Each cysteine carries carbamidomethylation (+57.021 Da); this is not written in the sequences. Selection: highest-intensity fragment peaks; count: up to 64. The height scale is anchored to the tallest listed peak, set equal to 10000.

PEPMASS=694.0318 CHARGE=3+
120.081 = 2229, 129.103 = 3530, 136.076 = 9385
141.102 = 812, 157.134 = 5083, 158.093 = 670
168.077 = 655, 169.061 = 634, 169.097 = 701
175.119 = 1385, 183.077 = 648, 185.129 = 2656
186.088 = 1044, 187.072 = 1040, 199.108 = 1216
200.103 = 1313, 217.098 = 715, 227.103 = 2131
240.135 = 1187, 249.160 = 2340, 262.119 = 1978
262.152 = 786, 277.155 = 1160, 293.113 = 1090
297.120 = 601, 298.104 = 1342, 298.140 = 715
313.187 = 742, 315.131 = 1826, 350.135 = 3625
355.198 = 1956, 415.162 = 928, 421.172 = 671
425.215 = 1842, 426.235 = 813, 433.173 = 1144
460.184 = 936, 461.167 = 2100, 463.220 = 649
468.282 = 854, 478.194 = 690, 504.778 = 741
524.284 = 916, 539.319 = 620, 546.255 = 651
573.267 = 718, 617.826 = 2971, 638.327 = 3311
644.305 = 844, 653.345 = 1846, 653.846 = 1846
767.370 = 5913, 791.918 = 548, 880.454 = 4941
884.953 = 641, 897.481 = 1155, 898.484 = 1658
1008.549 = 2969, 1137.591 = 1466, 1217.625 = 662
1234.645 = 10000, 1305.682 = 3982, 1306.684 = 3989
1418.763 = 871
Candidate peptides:
1) LAQGEYIAPEKIENVYSR	secure, 99%
Modified residues: none; Chemical formula: C93H146N24O30; Calculated monoisotopic mass: 2079.0637 Da; Error: +4.8 ppm; Matched intensity: 80%; Cleavages seen: 14 of 17; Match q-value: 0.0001; Organism: Mus musculus; Neutral mass: 2079.074 Da
Annotation: 136.076 [Y immonium]; 141.102 [int(AP-CO)]; 157.134 [a2]; 158.093 [y1-NH3]; 169.061 [int(GE-H2O)]; 169.097 [int(AP)]; 175.119 [y1]; 185.129 [b2]; 186.088 [int(QG)]; 187.072 [int(GE)]; 199.108 [int(PE-CO)]; 200.103 [int(AQ)]; 227.103 [int(PE)]; 249.160 [int(YI-CO)]; 262.152 [y2]; 277.155 [int(YI)]; 293.113 [int(EY)]; 297.120 [int(QGE-H2O)]; 298.140 [int(APE)]; 313.187 [b3]; 315.131 [int(QGE)]; 350.135 [int(GEY)]; 355.198 [int(PEK)]; 425.215 [y3]; 426.235 [int(APEK)]; 463.220 [int(GEYI)]; 468.282 [int(PEKI)]; 478.194 [int(QGEY)]; 504.778 [y8++]; 524.284 [y4]; 617.826 [y10++]; 638.327 [y5]; 644.305 [b6-H2O]; 653.345 [y11++]; 653.846 [y11++ isotope]; 767.370 [y6]; 880.454 [y7]; 1008.549 [y8]; 1137.591 [y9]; 1217.625 [y10-NH3]; 1234.645 [y10]; 1305.682 [y11]; 1306.684 [y11 isotope]; 1418.763 [y12]

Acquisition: Source species: Mus musculus. Sample details: strain: C57BL/6J; material: isolated lung alveolar type 2 cells; genotype: Sftpc I73T knock-in with Emc3 deletion in AT2 cells (I73T/CreERT;Emc3 flox/flox). The protease here was trypsin. Fragment spectra were generated by HCD and measured on Q Exactive HF.